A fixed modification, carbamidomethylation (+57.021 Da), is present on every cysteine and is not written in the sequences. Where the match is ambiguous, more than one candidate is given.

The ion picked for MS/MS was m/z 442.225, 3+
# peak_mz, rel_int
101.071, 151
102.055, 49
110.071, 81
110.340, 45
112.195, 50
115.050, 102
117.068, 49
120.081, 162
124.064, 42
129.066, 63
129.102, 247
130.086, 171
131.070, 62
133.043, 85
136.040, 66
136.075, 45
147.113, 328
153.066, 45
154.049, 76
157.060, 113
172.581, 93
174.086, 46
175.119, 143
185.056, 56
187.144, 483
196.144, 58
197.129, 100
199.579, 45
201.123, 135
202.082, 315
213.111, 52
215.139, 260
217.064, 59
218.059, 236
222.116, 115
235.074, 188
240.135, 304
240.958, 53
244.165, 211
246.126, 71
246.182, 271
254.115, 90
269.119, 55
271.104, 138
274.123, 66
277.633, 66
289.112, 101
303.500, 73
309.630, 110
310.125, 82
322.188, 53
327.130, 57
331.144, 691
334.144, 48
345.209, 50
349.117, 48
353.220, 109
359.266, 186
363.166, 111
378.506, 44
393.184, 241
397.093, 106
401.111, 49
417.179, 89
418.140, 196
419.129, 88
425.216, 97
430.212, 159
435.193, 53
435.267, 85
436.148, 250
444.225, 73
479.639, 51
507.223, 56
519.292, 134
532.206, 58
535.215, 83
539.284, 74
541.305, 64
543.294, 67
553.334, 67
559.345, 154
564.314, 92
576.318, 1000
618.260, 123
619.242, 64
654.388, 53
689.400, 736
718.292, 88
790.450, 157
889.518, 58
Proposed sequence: SNSM[Oxidation]VTLGCLVK - very strong, 99%
Calculated monoisotopic mass: 1323.6527 Da
Explained intensity: 49%
Neutral mass: 1323.653 Da
Order taken from the database: S1-N2
Annotation: 129.102: y1-H2O, 130.086: y1-NH3, 133.043: immonium C(cam), 147.113: y1, 174.086: a2, 185.056: b2-NH3, 202.082: b2, 246.182: y2, 271.104: b3-H2O, 289.112: b3, 331.144: internal-LGC, 334.144: internal-SM[Oxidation]V, 345.209: y6++, 349.117: internal-NSM[Oxidation], 359.266: y3, 418.140: b4-H2O, 419.129: b4-NH3, 430.212: internal-GCLV, 435.193: internal-SM[Oxidation]VT, 436.148: b4, 444.225: internal-LGCL, 507.223: a5, 519.292: y4, 535.215: b5, 576.318: y5, 618.260: b6-H2O, 619.242: b6-NH3, 689.400: y6, 790.450: y7, 889.518: y8

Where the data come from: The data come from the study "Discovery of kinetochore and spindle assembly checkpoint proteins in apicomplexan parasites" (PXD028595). The sample under study is from Plasmodium berghei anka. Conditions of this sample: strain: ANKA; extract: immunoprecipitation (on-bead digest). Tandem mass spectra were obtained on Q Exactive HF.